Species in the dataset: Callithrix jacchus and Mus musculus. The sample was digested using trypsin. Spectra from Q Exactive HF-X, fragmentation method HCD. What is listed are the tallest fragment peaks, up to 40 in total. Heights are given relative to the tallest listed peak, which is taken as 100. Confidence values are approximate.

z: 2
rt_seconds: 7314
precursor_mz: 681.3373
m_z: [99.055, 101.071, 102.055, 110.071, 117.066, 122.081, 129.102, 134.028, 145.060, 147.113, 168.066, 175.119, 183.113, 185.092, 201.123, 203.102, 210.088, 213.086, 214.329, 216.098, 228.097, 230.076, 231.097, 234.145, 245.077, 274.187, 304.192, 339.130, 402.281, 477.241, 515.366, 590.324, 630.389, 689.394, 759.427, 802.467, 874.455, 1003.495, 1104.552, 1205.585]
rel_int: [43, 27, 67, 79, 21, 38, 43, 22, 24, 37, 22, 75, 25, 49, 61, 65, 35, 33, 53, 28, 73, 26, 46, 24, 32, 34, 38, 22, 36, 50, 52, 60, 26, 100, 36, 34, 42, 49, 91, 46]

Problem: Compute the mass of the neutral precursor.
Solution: 1360.660 Da, found by subtracting 1.00728 from the m/z and multiplying the difference by 2.

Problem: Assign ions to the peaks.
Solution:
* 689.394 = y6
* 175.119 = y1
* 590.324 = y5
* 477.241 = y4
* 802.467 = y7
* 230.076 = b2

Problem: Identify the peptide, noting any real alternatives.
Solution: NDDNTIVITSNR, 99%

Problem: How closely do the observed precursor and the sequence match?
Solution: Error in ppm: +1.3 (calculated m/z 681.3364).

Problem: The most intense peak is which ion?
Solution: Ion: y6. m/z: 689.394. Corresponds to the last 6 residues (VITSNR), charge 1+.